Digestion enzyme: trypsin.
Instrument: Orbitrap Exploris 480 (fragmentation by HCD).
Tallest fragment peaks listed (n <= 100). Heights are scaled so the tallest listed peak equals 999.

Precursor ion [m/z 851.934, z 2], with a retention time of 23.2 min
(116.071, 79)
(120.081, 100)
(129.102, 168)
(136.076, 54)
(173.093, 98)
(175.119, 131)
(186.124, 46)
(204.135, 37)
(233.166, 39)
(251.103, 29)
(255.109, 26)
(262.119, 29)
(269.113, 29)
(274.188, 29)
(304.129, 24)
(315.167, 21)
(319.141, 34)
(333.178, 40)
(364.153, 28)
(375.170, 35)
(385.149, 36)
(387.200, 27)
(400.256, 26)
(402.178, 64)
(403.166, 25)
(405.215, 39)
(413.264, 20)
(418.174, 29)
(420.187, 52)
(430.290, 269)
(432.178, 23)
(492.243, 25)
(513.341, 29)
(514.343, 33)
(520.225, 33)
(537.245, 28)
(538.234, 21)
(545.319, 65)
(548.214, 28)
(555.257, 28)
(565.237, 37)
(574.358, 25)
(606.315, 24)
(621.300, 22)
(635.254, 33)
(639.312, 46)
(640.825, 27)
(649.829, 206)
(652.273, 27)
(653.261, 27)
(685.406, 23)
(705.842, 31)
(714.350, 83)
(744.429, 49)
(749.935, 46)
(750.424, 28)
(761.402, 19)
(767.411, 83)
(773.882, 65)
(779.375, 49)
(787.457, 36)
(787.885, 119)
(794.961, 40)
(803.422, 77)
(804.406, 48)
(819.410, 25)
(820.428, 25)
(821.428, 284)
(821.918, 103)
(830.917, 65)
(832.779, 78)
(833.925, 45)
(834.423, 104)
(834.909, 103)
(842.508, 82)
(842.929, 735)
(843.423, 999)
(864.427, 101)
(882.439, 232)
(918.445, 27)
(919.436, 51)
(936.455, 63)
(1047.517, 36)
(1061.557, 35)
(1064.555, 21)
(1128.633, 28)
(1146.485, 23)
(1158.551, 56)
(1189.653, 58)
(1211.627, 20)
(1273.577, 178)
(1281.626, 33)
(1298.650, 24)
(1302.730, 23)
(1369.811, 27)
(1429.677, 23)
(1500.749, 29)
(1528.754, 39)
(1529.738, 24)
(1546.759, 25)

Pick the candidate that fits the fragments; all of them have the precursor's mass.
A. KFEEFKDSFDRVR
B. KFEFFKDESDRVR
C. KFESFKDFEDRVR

C, i.e. KFESFKDFEDRVR.

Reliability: 99%
Assignments:
y1 175.119
y2 274.188
y3 430.290
y4 545.319
y6 821.428
y7 936.455
y8 1064.555
y9 1211.627
y9^2+ 606.315
y10 1298.650
y10^2+ 649.829
y11^2+ 714.350
y12^2+ 787.885
b3 405.215
b4 492.243
b5 639.312
b6 767.411
b7 882.439
b9 1158.551
b10 1273.577
b11 1429.677
b12 1528.754
y3-NH3 413.264
y6-H2O 803.422
y6-NH3 804.406
y7-H2O 918.445
y7-NH3 919.436
y8-NH3 1047.517
y10-NH3 1281.626
y10-H2O^2+ 640.825
y11-NH3^2+ 705.842
y12-NH3^2+ 779.375
b3-H2O 387.200
b5-H2O 621.300
b7-H2O 864.427
a12 1500.749
prec-H2O^2+ 842.929
prec-NH3^2+ 843.423
internal FES 364.153
imm F 120.081
Likely interfering peptide: ITGKIKEIEDKIEGK, 2+, precursor 851.00. Ions: y2 204.135, y3 333.178, b4 400.256, b5 513.341, y5 574.358